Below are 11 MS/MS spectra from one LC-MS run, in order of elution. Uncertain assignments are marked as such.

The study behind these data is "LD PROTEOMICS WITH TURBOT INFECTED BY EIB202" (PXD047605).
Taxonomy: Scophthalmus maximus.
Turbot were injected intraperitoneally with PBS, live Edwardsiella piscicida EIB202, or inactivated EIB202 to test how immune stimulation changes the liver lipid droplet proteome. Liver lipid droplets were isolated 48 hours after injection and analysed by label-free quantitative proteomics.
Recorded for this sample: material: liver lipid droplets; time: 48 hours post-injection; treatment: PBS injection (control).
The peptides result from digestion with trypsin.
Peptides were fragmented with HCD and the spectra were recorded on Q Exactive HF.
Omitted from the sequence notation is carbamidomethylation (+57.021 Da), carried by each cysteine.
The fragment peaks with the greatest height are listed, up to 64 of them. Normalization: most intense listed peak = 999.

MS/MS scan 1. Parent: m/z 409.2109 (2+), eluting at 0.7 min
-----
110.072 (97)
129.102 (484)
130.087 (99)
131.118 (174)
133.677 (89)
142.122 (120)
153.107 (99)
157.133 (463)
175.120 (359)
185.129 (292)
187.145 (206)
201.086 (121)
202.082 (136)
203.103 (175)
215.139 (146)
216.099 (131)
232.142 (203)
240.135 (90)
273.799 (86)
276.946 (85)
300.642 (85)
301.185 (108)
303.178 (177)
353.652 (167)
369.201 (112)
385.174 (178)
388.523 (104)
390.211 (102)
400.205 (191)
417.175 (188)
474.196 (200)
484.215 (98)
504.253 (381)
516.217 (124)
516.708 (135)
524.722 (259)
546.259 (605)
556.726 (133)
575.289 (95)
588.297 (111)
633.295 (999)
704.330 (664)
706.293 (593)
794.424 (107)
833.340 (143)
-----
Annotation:
157.133,a2
175.120,y1
185.129,b2
303.178,y2
390.211,y3
400.205,prec-H2O^2
504.253,y4
633.295,y5
704.330,y6
Putative IDs:
#1 LAENSQR - 98%
PTMs: none

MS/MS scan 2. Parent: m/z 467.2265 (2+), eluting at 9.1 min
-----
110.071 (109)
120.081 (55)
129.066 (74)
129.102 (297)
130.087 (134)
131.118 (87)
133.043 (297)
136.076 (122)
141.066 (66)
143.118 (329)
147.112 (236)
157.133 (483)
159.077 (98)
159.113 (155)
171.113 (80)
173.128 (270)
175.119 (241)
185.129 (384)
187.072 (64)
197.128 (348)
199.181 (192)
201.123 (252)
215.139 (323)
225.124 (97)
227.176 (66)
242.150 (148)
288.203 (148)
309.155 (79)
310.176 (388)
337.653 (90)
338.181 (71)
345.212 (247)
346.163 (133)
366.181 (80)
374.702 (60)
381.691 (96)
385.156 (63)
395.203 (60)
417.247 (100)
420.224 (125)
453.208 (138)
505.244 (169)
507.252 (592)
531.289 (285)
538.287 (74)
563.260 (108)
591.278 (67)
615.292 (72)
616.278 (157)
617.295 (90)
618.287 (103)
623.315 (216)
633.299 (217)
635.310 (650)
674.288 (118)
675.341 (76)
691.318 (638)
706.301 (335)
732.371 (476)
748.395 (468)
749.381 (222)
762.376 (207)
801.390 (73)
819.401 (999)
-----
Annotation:
133.043,imm(C(cam))
175.119,y1
215.139,a2
225.124,b2-H2O
288.203,y2
337.653,y5-NH3^2
346.163,y5^2
385.156,b3-H2O
417.247,y3
531.289,y4
674.288,y5-NH3
691.318,y5
Putative IDs:
#1 EICNEIR - 90%
PTMs: only the fixed ones
Likely interfering peptide: GLSHLDYK [z=2] - y1 147.112, b2 171.113, y2 310.176, b4 395.203, y4 538.287, b6 623.315, y6 762.376

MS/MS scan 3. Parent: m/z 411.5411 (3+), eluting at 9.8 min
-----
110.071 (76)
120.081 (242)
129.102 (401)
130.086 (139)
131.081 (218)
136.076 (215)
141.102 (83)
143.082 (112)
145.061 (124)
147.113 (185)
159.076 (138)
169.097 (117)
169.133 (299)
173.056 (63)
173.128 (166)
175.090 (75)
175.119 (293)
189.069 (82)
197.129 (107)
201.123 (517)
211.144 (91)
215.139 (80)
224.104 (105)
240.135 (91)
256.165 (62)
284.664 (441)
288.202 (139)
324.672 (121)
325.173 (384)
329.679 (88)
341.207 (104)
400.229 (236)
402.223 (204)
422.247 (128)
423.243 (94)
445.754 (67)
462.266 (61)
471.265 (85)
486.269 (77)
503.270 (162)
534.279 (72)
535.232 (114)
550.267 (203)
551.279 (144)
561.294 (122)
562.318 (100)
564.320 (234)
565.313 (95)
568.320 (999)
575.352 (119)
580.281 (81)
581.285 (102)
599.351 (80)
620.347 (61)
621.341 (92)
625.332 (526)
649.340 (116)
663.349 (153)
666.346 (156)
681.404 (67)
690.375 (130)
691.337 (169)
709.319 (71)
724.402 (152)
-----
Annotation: none made
Putative IDs: no peptide assigned

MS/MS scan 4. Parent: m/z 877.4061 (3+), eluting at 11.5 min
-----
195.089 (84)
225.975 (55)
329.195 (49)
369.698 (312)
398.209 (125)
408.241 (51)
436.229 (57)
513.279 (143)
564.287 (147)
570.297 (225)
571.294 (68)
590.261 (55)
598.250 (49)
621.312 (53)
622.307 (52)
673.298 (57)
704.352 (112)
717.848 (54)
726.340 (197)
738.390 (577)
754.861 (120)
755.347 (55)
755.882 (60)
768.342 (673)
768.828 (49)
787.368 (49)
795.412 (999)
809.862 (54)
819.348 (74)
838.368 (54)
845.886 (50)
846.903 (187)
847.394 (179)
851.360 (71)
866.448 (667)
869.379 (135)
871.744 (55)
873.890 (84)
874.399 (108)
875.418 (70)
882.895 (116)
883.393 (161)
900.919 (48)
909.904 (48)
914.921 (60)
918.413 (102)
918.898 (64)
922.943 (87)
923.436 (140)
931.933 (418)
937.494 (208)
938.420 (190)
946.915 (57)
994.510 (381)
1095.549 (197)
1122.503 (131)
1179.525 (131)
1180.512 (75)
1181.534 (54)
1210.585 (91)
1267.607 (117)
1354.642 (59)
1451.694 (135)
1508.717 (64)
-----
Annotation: none made
Putative IDs: no reliable match

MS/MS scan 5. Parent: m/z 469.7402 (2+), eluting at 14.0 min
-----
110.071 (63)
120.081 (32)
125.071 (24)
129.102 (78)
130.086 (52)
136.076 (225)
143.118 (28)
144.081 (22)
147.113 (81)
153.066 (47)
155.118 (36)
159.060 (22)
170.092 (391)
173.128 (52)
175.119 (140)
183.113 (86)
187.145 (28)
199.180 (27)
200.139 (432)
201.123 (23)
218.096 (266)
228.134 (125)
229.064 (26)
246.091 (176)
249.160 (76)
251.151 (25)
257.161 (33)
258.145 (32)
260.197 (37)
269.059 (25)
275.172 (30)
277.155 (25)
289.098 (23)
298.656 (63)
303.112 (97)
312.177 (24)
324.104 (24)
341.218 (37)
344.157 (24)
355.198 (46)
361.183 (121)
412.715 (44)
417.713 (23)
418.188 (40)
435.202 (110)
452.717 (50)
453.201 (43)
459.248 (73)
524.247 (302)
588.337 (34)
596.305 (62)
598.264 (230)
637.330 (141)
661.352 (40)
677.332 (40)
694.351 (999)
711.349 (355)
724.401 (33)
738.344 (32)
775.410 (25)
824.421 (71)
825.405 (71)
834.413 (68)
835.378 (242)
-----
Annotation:
129.102,y1-H2O
130.086,y1-NH3
136.076,imm(Y)
147.113,y1
200.139,a2
228.134,b2
257.161,y2-H2O
258.145,y2-NH3
275.172,y2
341.218,b3
435.202,y3
598.264,y4
711.349,y5
Putative IDs:
#1 NLLYCQK - 98%
PTMs: only the fixed ones
Likely interfering peptide: NMGLYGER [z=2] - y1 175.119, b2 246.091, b3 303.112, y3 361.183, y4 524.247, y5 637.330, y6 694.351

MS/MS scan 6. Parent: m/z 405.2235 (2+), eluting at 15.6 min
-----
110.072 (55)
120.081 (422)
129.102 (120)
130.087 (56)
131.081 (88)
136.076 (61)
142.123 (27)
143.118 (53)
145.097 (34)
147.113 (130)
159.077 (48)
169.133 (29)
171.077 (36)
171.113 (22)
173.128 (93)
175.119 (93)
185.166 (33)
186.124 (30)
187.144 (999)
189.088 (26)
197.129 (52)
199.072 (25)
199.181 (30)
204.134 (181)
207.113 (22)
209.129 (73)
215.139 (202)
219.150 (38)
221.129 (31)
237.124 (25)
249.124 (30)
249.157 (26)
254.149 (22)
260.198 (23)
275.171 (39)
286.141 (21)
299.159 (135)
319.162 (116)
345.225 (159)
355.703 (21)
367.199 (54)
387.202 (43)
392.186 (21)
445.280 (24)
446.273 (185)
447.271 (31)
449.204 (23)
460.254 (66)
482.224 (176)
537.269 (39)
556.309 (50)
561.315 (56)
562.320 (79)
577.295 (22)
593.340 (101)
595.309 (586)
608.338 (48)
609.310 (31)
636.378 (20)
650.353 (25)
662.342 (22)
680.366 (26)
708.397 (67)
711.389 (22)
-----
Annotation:
129.102,y1-H2O
130.087,y1-NH3
136.076,imm(Y)
147.113,y1
186.124,y2-H2O
187.144,a2
197.129,b2-H2O
204.134,y2
215.139,b2
319.162,y3
449.204,internal LYDG
482.224,y4
577.295,y5-H2O
595.309,y5
708.397,y6
Putative IDs:
#1 TLLYDGK - 95%
PTMs: none

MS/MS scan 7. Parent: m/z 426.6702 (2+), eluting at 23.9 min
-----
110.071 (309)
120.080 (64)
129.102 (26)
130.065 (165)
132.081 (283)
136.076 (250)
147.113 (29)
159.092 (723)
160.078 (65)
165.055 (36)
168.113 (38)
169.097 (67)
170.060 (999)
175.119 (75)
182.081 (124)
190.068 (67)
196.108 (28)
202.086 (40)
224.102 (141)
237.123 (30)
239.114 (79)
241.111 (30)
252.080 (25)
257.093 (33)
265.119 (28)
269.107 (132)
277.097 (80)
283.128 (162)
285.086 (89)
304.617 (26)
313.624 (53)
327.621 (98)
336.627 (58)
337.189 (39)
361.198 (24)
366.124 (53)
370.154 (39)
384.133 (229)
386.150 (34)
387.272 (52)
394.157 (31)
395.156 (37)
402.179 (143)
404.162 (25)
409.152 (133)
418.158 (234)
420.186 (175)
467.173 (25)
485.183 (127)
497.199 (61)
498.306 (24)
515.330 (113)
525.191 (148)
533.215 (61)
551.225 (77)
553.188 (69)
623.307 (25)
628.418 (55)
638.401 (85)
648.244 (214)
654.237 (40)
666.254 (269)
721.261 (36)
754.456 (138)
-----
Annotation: none made
Putative IDs: no reliable match

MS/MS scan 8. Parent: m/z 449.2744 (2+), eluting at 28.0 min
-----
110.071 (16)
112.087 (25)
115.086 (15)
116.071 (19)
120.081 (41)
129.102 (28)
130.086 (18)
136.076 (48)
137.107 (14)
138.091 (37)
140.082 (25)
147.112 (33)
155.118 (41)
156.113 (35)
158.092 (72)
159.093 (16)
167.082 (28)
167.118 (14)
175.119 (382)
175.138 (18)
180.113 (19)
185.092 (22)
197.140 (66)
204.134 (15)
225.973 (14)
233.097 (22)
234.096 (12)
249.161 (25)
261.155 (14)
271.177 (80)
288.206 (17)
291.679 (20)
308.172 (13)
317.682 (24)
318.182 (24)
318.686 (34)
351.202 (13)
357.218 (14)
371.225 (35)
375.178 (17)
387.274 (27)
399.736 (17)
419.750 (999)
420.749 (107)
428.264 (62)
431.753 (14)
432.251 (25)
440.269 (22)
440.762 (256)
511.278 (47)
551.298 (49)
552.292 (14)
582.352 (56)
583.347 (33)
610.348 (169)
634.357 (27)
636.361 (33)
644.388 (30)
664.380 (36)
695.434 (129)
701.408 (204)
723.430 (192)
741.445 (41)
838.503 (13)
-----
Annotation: none made
Putative IDs: no peptide assigned

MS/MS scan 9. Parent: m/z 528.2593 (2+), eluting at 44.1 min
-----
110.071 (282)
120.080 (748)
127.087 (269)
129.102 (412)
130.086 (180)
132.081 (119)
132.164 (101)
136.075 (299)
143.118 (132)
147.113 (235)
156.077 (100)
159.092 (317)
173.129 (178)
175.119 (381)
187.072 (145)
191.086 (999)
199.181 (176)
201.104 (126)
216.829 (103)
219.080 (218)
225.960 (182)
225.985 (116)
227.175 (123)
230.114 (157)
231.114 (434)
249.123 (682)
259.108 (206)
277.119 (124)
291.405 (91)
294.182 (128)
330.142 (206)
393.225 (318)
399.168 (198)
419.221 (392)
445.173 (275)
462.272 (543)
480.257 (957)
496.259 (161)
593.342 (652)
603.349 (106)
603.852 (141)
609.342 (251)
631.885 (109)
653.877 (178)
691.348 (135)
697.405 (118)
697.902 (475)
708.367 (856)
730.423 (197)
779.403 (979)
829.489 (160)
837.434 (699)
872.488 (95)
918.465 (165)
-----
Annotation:
120.080,imm(F)
175.119,y1
187.072,internal AD
249.123,a2
259.108,b2-H2O
277.119,b2
330.142,b3-H2O
393.225,y3
445.173,b4-H2O
480.257,y4
593.342,y5
691.348,y6-NH3
708.367,y6
779.403,y7
Putative IDs:
#1 EFADLSAFR - 98%
PTMs: none

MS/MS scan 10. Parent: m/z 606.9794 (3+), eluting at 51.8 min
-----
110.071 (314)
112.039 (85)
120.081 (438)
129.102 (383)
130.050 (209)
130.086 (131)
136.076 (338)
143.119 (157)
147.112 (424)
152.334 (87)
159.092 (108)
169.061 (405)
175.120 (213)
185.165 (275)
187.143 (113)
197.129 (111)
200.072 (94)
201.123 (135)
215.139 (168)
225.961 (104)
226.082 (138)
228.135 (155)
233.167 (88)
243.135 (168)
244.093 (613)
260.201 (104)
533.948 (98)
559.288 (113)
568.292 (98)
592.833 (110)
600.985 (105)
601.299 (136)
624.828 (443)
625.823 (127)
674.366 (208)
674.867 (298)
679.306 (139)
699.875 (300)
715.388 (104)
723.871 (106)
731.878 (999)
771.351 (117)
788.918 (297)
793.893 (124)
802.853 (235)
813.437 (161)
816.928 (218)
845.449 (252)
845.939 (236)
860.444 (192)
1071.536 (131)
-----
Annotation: none made
Putative IDs: no confident match

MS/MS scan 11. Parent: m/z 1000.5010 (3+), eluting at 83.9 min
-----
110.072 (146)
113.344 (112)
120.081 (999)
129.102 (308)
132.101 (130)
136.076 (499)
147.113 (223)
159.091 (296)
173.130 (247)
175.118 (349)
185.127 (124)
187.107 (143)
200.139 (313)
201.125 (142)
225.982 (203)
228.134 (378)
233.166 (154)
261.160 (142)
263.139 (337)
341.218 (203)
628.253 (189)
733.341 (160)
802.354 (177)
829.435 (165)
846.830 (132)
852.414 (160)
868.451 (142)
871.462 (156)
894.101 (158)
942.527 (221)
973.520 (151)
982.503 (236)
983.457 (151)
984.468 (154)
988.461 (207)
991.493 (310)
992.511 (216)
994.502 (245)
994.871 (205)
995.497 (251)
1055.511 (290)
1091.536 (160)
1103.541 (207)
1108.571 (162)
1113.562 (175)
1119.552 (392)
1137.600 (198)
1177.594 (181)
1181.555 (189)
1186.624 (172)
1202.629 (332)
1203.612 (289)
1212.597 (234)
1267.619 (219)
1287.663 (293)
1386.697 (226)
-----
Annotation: none made
Putative IDs: not identified